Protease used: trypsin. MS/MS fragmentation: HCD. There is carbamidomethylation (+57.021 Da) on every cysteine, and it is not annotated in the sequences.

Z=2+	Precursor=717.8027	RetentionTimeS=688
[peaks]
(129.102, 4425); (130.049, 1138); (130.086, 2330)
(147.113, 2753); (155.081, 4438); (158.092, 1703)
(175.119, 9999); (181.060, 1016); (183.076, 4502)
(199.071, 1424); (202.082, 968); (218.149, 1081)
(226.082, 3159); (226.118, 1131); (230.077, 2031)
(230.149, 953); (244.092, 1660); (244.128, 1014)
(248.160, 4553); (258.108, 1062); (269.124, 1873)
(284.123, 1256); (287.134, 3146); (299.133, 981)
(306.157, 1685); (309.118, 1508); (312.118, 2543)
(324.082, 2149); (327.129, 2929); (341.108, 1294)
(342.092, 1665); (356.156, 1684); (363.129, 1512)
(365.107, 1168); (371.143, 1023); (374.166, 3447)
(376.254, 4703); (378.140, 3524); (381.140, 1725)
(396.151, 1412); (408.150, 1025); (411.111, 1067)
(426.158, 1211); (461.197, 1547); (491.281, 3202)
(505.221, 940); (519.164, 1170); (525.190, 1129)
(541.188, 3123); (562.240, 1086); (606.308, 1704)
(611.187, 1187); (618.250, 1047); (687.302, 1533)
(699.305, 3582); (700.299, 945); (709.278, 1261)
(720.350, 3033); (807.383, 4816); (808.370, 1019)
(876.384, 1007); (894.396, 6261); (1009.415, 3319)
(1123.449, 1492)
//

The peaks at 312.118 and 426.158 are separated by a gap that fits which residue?
The separation is 114.040, consistent with asparagine (N) at residue mass 114.043.

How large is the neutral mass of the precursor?
With 1.00728 as the proton mass, (m/z − 1.00728) × 2 = 1433.591 Da.

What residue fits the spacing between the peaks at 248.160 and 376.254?
Gap: 128.094 | Match: lysine (K) | Residue mass: 128.095

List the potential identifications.
1) (pyro)-QAENDSSNDDKTK	0.99

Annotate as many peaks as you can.
mz,ion
807.38,y7+
376.25,y3+
248.16,y2+
183.08,b2+
155.08,a2+
129.10,y1-H2O+
491.28,y4+
541.19,b5+
720.35,y6+
147.11,y1+
312.12,b3+
130.09,y1-NH3+
606.31,y5+
284.12,a3+
426.16,b4+
611.19,b6-NH3+
562.24,y10++
618.25,y11-NH3++
408.15,b4-H2O+
230.15,y2-H2O+
505.22,y9++